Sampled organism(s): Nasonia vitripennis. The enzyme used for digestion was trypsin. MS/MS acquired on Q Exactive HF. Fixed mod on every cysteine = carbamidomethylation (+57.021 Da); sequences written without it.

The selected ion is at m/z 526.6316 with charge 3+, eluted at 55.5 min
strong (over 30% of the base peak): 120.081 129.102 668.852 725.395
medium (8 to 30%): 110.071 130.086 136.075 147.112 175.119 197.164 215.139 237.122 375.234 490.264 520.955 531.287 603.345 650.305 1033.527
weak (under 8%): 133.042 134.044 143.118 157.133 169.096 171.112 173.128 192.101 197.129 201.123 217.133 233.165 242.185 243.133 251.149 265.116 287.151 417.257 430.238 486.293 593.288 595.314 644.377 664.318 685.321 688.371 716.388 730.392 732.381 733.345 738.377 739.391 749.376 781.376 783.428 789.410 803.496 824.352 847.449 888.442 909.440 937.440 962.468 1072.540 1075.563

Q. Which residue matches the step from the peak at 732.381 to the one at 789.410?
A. The gap equals 57.029 and corresponds to glycine (G), which has a residue mass of 57.021.

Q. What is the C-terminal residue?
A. The residue is arginine (R).

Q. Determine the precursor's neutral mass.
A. 1576.873 Da, obtained as 3 × (m/z − 1.00728).

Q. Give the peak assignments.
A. 175.119 y(1) +R, 375.234 y(3) +SI, 490.264 y(4) +D, 603.345 y(5) +I, 732.381 y(6) +E, 789.410 y(7) +G, 1033.527 y(9) +PF, 595.314 y(10)++ +R, 668.852 y(11)++ +F, 725.395 y(12)++ +L, 242.185 b(2) +KL, 237.122 y(4)-NH3++, 716.388 y(12)-H2O++, 520.955 precursor-NH3+++, 173.128 int(SI-CO), 201.123 int(SI), 215.139 int(EI-CO), 243.133 int(EI), 417.257 int(LFR), 120.081 immonium F

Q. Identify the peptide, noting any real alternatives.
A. KLFRPFGEIDSIR (near certain)
Likely also present: RCLYACLLTASPR [z=3] - 430.238 y(4), 531.287 y(5), 593.288 b(4), 664.318 b(5), 824.352 b(6), 937.440 b(7)